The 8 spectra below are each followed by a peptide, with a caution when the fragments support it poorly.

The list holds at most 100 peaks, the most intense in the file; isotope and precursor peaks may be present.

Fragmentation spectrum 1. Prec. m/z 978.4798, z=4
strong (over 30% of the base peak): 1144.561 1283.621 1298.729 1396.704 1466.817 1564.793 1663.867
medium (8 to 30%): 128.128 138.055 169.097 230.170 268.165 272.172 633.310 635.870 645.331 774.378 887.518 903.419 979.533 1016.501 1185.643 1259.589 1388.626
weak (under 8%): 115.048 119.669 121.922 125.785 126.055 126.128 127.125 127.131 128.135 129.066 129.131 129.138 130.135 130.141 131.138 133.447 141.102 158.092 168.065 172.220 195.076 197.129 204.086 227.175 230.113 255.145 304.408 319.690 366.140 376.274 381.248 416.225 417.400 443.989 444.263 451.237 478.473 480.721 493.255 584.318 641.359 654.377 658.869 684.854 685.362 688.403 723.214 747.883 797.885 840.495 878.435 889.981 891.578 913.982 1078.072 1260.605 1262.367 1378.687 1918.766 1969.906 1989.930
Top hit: (+229.16)-K(+229.16)AC(+57.02)S(+79.97)PSNIPAVIITDMGTQEDGALEETQGSPR
Estimated confidence: 90%
Other contenders: none close
Peaks accounted for:
126.128: tag reporter
127.125: tag reporter
127.131: tag reporter
128.128: tag reporter
128.135: tag reporter
129.066: int(GA)
129.131: tag reporter
129.138: tag reporter
130.135: tag reporter
130.141: tag reporter
131.138: tag reporter
141.102: int(PA-CO)
158.092: y1-NH3
169.097: int(PA)
227.175: int(II)
230.113: int(TQ)
230.170: tag ion
255.145: y2-NH3
268.165: int(PAV)
272.172: y2
381.248: int(IPAV)
416.225: y4
444.263: b4-H3PO4++
493.255: b4++
633.310: b7-H2O++
645.331: y6
774.378: y7
887.518: b4-H3PO4
903.419: y8
1016.501: y9
1144.561: y11
1185.643: b7-H3PO4
1259.589: y12
1283.621: b7
1298.729: b8-H3PO4
1378.687: b8-H2O
1388.626: y13
1396.704: b8
1466.817: b10-H3PO4
1564.793: b10
1663.867: b11

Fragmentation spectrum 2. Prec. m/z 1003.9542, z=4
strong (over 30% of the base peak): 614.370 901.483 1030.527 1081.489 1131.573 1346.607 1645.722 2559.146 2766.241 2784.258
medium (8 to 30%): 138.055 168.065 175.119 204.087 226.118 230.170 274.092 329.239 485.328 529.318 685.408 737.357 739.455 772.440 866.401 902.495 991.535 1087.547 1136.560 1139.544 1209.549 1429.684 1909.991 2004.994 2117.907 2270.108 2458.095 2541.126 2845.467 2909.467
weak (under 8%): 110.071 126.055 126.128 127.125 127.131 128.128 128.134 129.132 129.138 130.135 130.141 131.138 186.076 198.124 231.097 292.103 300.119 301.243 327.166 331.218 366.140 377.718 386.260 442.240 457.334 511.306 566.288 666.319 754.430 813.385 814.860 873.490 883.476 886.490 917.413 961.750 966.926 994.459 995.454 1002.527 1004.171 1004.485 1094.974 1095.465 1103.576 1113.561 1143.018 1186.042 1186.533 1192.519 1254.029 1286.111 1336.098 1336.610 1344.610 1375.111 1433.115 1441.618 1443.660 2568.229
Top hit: (+229.16)-VGVEASEETPQTSSSSARPGT(+79.97)PSDHQSQEASQFER
Estimated confidence: 70%
Other contenders: (+229.16)-VGVEASEETPQTSS(+79.97)SSARPGTPSDHQSQEASQFER 10%; (+229.16)-VGVEASEETPQTSSS(+79.97)SARPGTPSDHQSQEASQFER 10%; (+229.16)-VGVEASEETPQTSSSS(+79.97)ARPGTPSDHQSQEASQFER 5%
Localization is not certain.
Peaks accounted for (top candidate):
110.071: imm. H
126.128: tag reporter
127.125: tag reporter
127.131: tag reporter
128.128: tag reporter
128.134: tag reporter
129.132: tag reporter
129.138: tag reporter
130.135: tag reporter
130.141: tag reporter
131.138: tag reporter
175.119: y1
226.118: y3++
230.170: tag ion
231.097: int(ET)
300.119: int(PSD)
301.243: a1
327.166: int(TPQ)
329.239: b1
386.260: b2
457.334: a3
485.328: b3
614.370: b4
666.319: y5
685.408: b5
737.357: y6
754.430: b6-H2O
772.440: b6
866.401: y7
873.490: a7
883.476: b7-H2O
901.483: b7
994.459: y8
995.454: y8 M+1
1002.527: a8
1030.527: b8
1081.489: y9
1103.576: a9
1113.561: b9-H2O
1131.573: b9
1186.042: y22-H3PO4++
1186.533: y22-H3PO4++ M+1
1192.519: y10-NH3
1209.549: y10
1346.607: y11
1433.115: y26-NH3++
1441.618: y26++
1645.722: y14
2270.108: b21-H3PO4
2458.095: y23-H3PO4
2559.146: y24-H3PO4
2784.258: y26-H3PO4

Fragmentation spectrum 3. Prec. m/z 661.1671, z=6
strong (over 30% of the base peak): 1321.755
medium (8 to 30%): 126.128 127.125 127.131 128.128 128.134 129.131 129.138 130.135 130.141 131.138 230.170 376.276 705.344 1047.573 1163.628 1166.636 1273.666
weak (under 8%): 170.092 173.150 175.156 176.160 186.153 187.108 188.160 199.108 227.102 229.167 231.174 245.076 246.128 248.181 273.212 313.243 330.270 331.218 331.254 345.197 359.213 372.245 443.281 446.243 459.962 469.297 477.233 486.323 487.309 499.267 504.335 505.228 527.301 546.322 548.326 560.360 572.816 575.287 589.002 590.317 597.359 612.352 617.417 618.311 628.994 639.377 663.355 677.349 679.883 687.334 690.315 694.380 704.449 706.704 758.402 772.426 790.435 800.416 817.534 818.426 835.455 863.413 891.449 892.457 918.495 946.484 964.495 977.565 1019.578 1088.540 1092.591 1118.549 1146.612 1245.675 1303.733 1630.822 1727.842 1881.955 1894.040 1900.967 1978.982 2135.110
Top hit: (+229.16)-ESEDK(+229.16)PEIEDVGS(+79.97)DEEEEK(+229.16)K(+229.16)DGDK(+229.16)
Estimated confidence: 90%
Other contenders: none close
Peaks accounted for:
126.128: tag reporter
127.125: tag reporter
127.131: tag reporter
128.128: tag reporter
128.134: tag reporter
129.131: tag reporter
129.138: tag reporter
130.135: tag reporter
130.141: tag reporter
131.138: tag reporter
230.170: tag ion
231.174: tag ion M+1
331.218: a1
359.213: b1
376.276: y1
446.243: b2
459.962: y6+++
548.326: y3
572.816: b6++
575.287: b3
589.002: y9+++
663.355: y4
690.315: b4
758.402: b9++
1019.578: a5
1047.573: b5
1088.540: y12++
1245.675: a7
1273.666: b7
1630.822: b10
1894.040: y10
2135.110: y13-H3PO4

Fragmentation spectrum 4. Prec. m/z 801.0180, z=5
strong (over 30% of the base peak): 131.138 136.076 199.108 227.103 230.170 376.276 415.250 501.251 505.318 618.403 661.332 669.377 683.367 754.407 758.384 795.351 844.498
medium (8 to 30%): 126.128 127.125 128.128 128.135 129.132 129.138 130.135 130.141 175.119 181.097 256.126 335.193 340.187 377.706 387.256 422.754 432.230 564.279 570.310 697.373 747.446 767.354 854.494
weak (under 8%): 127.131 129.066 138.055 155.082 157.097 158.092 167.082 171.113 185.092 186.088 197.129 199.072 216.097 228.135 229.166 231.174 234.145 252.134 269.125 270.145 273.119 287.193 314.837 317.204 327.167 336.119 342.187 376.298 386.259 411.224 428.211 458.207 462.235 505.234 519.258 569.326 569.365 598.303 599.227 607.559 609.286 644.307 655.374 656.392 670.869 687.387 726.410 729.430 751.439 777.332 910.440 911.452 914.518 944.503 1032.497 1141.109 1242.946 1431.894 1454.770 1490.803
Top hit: (+229.16)-SDS(+79.97)PVPTAPTSGGPK(+229.16)PSTASAVPELATDPELEK(+229.16)
Estimated confidence: 90%
Other contenders: none close
Peaks accounted for:
126.128: tag reporter
127.125: tag reporter
127.131: tag reporter
128.128: tag reporter
128.135: tag reporter
129.132: tag reporter
129.138: tag reporter
130.135: tag reporter
130.141: tag reporter
131.138: tag reporter
230.170: tag ion
231.174: tag ion M+1
252.134: int(PTA-H2O)
270.145: int(PTA)
317.204: b1
340.187: int(PEL)
376.276: y1
411.224: int(PELA)
422.754: y5++
432.230: b2
501.251: b3-H3PO4
505.318: y2
569.365: int(GGPK(+229.16))
598.303: b4-H3PO4
599.227: b3
618.403: y3
697.373: b5-H3PO4
729.430: y4-H2O
747.446: y4
767.354: a5
777.332: b5-H2O
795.351: b5
844.498: y5

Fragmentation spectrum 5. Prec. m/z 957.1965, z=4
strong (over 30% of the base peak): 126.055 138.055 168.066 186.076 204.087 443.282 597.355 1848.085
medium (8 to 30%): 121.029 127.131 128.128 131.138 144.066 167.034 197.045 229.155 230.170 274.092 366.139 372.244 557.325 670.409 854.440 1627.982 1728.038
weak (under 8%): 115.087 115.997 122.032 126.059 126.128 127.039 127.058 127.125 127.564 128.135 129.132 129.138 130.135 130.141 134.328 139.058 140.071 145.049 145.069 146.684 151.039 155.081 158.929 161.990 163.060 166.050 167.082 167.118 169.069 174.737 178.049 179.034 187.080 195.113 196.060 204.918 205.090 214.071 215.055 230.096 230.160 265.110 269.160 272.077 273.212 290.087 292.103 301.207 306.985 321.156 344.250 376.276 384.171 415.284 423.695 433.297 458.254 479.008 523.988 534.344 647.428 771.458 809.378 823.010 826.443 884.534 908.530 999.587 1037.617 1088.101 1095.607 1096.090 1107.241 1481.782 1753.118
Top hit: unknown

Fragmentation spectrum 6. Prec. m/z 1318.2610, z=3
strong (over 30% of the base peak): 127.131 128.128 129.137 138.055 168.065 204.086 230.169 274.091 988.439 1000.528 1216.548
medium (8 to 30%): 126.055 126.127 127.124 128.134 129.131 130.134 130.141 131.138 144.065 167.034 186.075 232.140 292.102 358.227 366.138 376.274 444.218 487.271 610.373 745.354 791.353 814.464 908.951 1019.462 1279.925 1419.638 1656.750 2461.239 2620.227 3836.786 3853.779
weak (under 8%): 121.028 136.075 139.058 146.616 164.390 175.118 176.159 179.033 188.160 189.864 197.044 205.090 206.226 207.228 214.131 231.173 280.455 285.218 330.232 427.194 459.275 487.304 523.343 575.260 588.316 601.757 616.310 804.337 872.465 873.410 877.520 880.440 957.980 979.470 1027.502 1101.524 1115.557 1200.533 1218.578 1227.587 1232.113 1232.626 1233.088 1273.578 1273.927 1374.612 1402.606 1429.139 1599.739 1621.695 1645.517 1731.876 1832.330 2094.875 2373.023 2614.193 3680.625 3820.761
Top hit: (+229.16)-QEEEQDLDGEK(+229.16)GPS(+79.97)SEGPEEEDGEGFSFK(+229.16)
Estimated confidence: 50%
Other contenders: (+229.16)-QEEEQDLDGEK(+229.16)GPSS(+79.97)EGPEEEDGEGFSFK(+229.16) 50%
Localization is not certain.
Peaks accounted for (top candidate):
126.127: tag reporter
127.124: tag reporter
127.131: tag reporter
128.128: tag reporter
128.134: tag reporter
129.131: tag reporter
129.137: tag reporter
130.134: tag reporter
130.141: tag reporter
131.138: tag reporter
230.169: tag ion
231.173: tag ion M+1
330.232: a1
358.227: b1
376.274: y1
459.275: a2
487.271: b2
523.343: y2
588.316: a3
610.373: y3
616.310: b3
745.354: b4
814.464: y5
873.410: b5
880.440: b11++
908.951: b12++
988.439: b6
1000.528: y7
1101.524: b7
1115.557: y8
1216.548: b8
1273.578: b9
1374.612: a10
1402.606: b10
1599.739: y12
1656.750: y13

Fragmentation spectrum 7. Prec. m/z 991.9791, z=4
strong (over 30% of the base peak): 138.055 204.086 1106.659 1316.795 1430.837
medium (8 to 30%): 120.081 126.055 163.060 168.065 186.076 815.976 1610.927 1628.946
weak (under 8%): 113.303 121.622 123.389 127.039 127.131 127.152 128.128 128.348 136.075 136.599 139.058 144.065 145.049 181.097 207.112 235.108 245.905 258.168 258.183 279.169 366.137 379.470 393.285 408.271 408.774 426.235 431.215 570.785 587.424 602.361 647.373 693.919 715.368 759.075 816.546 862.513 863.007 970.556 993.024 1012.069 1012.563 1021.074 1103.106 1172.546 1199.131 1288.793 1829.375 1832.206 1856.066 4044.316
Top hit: none found

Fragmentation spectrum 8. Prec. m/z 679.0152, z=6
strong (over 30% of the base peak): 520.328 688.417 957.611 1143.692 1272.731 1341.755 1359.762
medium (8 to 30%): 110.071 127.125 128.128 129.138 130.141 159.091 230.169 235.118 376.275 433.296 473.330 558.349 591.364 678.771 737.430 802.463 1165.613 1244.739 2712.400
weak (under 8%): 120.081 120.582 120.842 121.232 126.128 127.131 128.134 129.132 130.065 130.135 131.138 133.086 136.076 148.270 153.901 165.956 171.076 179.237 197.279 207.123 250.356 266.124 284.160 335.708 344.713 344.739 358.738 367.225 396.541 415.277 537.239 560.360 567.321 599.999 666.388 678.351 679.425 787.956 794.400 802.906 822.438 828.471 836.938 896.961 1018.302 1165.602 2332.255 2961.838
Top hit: unknown

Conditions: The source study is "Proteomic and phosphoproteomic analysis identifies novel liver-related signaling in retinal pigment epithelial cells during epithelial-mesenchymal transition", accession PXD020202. Organism of origin: Homo sapiens. Protein cleavage by trypsin. The instrument in this experiment was Q Exactive. Charge deconvolution was applied to those fragments whose charge was readable.